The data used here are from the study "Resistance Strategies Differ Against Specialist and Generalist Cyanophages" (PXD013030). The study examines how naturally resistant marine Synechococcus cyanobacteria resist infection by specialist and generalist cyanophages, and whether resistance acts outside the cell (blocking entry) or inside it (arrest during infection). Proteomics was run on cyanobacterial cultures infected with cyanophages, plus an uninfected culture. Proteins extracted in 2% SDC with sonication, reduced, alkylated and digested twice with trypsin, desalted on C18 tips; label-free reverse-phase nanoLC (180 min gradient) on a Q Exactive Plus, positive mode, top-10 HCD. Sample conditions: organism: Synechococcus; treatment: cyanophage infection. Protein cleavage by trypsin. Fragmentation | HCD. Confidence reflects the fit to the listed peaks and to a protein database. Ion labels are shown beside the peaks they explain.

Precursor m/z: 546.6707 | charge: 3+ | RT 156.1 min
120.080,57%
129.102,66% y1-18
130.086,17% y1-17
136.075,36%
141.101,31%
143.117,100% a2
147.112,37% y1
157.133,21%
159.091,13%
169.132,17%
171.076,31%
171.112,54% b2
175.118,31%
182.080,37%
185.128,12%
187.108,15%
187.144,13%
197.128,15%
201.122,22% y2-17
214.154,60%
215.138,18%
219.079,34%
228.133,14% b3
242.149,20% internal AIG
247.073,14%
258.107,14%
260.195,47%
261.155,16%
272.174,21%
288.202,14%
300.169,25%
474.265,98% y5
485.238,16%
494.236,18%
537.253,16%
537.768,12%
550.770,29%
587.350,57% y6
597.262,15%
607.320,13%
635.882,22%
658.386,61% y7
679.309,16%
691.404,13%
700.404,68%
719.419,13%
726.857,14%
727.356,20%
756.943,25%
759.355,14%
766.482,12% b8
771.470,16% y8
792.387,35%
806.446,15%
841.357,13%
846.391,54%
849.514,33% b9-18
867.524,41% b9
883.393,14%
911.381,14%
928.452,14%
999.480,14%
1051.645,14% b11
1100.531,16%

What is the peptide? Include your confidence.
AVGLKPSLTLAIGAQAK - 0.99

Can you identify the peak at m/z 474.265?
Peak m/z 474.265 -> y5: the last 5 residues (GAQAK), charge 1+.